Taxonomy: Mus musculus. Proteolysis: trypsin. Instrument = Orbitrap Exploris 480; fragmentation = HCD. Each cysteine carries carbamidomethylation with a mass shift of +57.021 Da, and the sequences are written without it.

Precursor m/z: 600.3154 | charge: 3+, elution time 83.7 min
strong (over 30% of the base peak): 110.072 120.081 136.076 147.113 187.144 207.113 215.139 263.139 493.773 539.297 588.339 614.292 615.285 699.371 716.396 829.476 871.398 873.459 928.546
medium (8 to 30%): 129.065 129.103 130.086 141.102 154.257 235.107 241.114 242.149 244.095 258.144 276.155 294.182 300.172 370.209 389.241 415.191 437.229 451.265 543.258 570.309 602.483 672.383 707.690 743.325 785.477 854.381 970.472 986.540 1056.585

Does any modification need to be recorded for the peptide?
None to report.

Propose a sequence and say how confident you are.
1. LWDQAEQVLQQALEK (prob. 0.99)

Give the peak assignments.
147.113 y1; 276.155 y2; 389.241 y3; 588.339 y5; 716.396 y6; 829.476 y7; 928.546 y8; 300.172 b2; 415.191 b3; 543.258 b4; 614.292 b5; 743.325 b6; 871.398 b7; 970.472 b8; 129.103 y1-H2O; 130.086 y1-NH3; 258.144 y2-H2O; 699.371 y6-NH3; 854.381 b7-NH3; 242.149 LQ internal; 244.095 DQ internal; 370.209 LQQ internal

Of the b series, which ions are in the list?
b2, b3, b4, b5, b6, b7 and b8.

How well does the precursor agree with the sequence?
We calculate m/z 600.3160, so the error is -1.0 ppm.

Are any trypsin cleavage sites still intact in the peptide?
Zero missed sites.